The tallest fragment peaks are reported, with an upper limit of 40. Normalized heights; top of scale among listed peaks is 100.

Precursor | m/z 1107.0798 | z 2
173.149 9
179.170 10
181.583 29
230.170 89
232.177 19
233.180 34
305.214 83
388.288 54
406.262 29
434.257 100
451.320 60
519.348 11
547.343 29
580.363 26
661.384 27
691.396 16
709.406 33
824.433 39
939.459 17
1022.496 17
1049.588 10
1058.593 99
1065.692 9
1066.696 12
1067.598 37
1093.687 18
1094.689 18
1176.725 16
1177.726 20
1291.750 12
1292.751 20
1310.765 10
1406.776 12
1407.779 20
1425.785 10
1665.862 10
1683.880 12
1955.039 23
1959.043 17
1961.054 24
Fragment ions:
451.32,y1
580.36,y2
709.41,y3
824.43,y4
939.46,y5
434.26,b1
547.34,b2
661.38,b3
1093.69,b4
691.40,y3-H2O
1022.50,y6-H3PO4
1176.73,b5-H3PO4
1291.75,b6-H3PO4
1406.78,b7-H3PO4
406.26,a1
519.35,a2
1065.69,a4
305.21,whole tag
1066.70,a4 iso1
1094.69,b4 iso1
1177.73,b5-H3PO4 iso1
1407.78,b7-H3PO4 iso1
Sequences that fit:
1. [TMTpro]-EINK[TMTpro]T[Phospho]DDEEK[TMTpro] (prob. 0.99)
Modified residues: a TMTpro tag on the N-terminus, a TMTpro tag on K4, phosphorylation on T5 and a TMTpro tag on K10
Calculated mass: 2212.1446 Da
Precursor mass error: +0.2 ppm
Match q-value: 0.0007

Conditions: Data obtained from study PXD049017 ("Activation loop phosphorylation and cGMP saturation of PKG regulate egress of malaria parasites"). The specimen is from Plasmodium falciparum 3D7. The study examines how stimulation loop phosphorylation (T695) and cGMP binding regulate the Plasmodium falciparum cGMP-dependent protein kinase PKG during egress. Schizonts from a PKG-GFP control line and rapamycin-treated T695A and T695E mutant lines were synchronised with compound 2, released for 15 minutes, and profiled by TMTpro 18-plex phosphoproteomics. All conditions are mixed in each run. Proteins were subjected to digestion with trypsin. MS/MS on Orbitrap Eclipse, fragmentation by HCD.